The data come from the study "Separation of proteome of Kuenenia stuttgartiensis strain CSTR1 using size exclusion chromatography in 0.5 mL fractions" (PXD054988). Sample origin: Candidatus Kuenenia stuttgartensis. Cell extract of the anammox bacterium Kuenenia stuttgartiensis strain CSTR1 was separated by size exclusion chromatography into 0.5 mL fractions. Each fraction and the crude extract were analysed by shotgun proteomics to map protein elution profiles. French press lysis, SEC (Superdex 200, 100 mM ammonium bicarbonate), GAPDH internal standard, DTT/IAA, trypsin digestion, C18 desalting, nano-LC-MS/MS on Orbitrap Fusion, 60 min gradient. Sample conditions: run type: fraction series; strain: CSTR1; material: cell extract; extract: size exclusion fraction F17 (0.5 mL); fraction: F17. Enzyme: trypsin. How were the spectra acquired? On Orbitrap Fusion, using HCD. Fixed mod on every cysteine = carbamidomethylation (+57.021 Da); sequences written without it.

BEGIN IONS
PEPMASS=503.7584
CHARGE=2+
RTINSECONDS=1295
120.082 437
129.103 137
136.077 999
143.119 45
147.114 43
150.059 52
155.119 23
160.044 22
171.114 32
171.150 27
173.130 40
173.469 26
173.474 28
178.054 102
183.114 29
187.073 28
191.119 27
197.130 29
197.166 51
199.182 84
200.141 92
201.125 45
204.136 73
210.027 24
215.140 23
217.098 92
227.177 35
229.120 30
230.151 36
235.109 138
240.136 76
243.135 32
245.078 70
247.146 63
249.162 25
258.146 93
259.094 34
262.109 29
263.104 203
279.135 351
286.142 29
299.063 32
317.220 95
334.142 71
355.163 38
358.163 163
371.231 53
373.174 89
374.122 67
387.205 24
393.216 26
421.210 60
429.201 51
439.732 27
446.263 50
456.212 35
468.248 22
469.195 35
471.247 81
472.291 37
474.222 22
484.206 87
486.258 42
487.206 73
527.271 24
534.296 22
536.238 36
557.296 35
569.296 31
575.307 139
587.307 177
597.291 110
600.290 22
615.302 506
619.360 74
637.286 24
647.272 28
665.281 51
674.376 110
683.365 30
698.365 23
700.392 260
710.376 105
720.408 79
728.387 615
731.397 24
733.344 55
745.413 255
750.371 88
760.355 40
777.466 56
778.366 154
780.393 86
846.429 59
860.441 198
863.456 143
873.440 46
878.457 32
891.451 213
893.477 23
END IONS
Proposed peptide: KEDEILYP 0.95
Modified residues: none | Molecular formula: C46H71N9O16 | Calculated monoisotopic mass: 1005.5019 Da | Precursor error: +0.4 ppm | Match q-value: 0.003 | Order not shown by the fragments: K1-E2, E4-I5
Fragment ions: [(136.077, "immonium Y"), (230.151, "a2"), (240.136, "b2-H2O"), (258.146, "b2"), (279.135, "y2"), (355.163, "b3-H2O"), (358.163, "internal-DEI"), (373.174, "b3"), (374.122, "internal-EDE"), (471.247, "internal-DEIL"), (484.206, "b4-H2O"), (487.206, "internal-EDEI"), (587.307, "a5"), (597.291, "b5-H2O"), (615.302, "b5"), (700.392, "a6"), (710.376, "b6-H2O"), (728.387, "b6"), (863.456, "a7"), (873.440, "b7-H2O"), (891.451, "b7")]